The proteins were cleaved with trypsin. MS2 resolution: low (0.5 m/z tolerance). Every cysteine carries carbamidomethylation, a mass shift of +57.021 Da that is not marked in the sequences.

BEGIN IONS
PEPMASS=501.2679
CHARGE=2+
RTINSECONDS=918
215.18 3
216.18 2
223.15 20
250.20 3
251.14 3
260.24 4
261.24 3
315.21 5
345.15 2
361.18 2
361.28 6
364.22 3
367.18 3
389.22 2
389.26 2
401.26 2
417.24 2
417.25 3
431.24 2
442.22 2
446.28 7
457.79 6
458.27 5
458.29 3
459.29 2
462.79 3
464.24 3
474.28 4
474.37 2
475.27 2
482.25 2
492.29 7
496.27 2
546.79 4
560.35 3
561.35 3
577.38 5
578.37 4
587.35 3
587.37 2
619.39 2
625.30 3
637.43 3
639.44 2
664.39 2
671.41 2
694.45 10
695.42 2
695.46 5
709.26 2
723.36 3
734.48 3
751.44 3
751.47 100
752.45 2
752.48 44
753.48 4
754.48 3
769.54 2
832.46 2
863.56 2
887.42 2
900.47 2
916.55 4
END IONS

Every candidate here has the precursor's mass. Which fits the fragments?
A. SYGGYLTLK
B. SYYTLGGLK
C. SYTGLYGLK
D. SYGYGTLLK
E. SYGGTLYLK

A

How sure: 99%
Assigned peaks:
260.24,y2
361.28,y3
474.28,y4
637.43,y5
694.45,y6
751.47,y7
251.14,b2
619.39,y5-H2O
734.48,y7-NH3
223.15,a2
695.42,y6 isotope
752.45,y7 isotope